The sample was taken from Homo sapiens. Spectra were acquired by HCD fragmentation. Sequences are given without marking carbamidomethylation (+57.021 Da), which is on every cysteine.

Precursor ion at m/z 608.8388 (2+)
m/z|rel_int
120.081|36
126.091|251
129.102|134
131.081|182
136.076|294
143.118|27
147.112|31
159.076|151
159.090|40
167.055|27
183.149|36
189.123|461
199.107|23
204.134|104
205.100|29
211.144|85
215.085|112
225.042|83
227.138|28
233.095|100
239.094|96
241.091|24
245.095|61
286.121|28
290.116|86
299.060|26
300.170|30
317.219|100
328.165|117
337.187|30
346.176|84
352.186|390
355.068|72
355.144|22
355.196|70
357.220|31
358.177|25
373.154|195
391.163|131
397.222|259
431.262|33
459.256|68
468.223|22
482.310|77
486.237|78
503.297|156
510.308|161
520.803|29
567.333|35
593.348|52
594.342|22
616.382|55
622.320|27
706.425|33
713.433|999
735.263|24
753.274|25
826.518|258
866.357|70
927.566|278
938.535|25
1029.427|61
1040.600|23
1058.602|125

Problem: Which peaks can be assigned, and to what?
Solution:
  129.102 y1-18
  131.081 a2
  147.112 y1
  159.076 b2
  159.090 immonium W
  183.149 internal LP-28
  204.134 y2
  205.100 internal MT-28
  211.144 internal LP
  215.085 internal MT-18
  233.095 internal MT
  290.116 b3
  300.170 internal LW
  317.219 y3
  346.176 internal MTL
  357.220 y6^2
  373.154 b4-18
  391.163 b4
  397.222 internal PLW
  486.237 b5-18
  503.297 y4
  510.308 internal LPLW
  520.803 y9-18^2
  616.382 y5
  713.433 y6
  826.518 y7
  927.566 y8
  1040.600 y9-18
  1058.602 y9

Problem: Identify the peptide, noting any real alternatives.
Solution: SAMTLPLWIGK
How sure: 99%
Other candidates: nothing close

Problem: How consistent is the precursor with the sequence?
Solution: m/z calculated: 608.8416. Resulting error: -4.5 ppm.